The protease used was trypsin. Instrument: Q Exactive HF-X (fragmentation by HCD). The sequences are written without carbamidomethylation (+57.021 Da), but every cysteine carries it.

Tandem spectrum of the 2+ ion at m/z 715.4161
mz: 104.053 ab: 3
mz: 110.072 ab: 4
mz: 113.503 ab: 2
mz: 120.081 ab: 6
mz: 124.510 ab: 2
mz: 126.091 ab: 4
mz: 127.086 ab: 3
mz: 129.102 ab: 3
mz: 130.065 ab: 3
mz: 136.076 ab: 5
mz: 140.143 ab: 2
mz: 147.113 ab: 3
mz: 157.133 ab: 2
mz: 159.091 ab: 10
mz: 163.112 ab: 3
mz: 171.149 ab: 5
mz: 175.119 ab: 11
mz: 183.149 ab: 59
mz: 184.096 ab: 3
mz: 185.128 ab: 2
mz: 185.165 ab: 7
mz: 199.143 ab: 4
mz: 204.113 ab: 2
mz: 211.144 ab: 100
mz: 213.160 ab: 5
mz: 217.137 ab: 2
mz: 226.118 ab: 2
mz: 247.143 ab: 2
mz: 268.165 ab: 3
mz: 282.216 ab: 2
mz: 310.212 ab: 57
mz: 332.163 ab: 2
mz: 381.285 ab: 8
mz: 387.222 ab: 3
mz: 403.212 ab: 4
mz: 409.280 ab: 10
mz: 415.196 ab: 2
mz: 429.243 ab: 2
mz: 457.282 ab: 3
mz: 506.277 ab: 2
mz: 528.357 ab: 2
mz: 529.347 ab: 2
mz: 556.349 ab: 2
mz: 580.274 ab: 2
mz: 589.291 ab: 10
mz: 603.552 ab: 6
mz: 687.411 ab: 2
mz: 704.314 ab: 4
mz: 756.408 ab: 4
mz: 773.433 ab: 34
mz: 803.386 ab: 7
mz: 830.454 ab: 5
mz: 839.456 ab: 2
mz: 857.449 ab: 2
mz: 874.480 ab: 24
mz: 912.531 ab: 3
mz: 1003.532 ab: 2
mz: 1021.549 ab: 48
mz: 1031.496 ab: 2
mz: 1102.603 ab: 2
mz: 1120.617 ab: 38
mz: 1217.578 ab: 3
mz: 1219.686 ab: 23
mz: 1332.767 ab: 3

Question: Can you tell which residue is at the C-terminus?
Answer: Arginine, i.e. R.

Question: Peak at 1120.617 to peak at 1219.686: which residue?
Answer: The step is 99.069; valine (V) has residue mass 99.068 and matches it.

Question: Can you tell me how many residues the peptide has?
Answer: 12 residues long.

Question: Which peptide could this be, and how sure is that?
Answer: PLVVFTPK[+42.0106]SMLR (99%)

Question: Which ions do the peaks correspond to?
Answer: 175.119 y1; 506.277 y4; 773.433 y6; 387.222 y6++; 874.480 y7; 1021.549 y8; 1120.617 y9; 1219.686 y10; 1332.767 y11; 211.144 b2; 310.212 b3; 409.280 b4; 556.349 b5; 756.408 y6-NH3; 857.449 y7-NH3; 1003.532 y8-H2O; 1102.603 y9-H2O; 183.149 a2; 282.216 a3; 381.285 a4; 528.357 a5; 171.149 VV-CO internal; 185.165 LV-CO internal; 199.143 VV internal; 213.160 LV internal; 247.143 VF internal; 268.165 PK[+42.0106] internal; 332.163 SML internal; 104.053 imm. M; 120.081 imm. F; 126.091 imm. K(ac)-NH3

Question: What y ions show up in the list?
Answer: y1, y4, y6, y7, y8, y9, y10 and y11.